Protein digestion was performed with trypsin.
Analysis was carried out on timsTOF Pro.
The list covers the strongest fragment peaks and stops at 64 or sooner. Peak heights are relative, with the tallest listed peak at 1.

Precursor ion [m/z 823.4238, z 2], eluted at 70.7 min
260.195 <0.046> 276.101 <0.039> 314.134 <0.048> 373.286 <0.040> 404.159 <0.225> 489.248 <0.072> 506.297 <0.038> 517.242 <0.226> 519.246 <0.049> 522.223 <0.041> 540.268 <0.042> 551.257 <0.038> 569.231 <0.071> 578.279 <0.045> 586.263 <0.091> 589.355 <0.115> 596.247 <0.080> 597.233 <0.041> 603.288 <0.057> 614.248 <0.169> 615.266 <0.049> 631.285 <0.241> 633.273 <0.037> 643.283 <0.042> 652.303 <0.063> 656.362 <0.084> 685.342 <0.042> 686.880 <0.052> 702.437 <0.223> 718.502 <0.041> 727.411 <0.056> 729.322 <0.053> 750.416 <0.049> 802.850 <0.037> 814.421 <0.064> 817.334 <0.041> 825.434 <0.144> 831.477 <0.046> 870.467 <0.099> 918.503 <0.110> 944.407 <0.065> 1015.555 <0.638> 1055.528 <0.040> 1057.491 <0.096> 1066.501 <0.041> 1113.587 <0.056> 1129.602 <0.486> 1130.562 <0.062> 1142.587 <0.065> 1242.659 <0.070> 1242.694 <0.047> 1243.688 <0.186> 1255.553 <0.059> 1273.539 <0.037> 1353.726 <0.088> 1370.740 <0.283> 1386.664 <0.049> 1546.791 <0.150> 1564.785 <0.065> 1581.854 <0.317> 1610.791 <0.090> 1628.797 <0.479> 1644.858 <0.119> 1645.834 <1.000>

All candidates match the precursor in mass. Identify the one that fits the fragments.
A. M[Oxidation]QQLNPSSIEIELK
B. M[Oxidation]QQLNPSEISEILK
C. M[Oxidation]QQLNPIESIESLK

B, M[Oxidation]QQLNPSEISEILK. Matching the b and y ions to the spectrum gives 12 for A, 17 for B and 13 for C.

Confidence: secure
Ion assignments:
ion	m/z
y_2+	260.195
b_2+	276.101
int PSE	314.134
y_3+	373.286
b_3+	404.159
a_4+	489.248
b_4+	517.242
y_5+	589.355
a_5+	603.288
b_5+	631.285
y_6+	702.437
p-H2O++	814.421
y_7+	831.477
y_8+	918.503
b_8+	944.407
y_9+	1015.555
b_9+	1057.491
y_10+	1129.602
y_11+	1242.694
b_11-H2O+	1255.553
y_12-NH3+	1353.726
y_12+	1370.740
b_12+	1386.664
p+	1645.834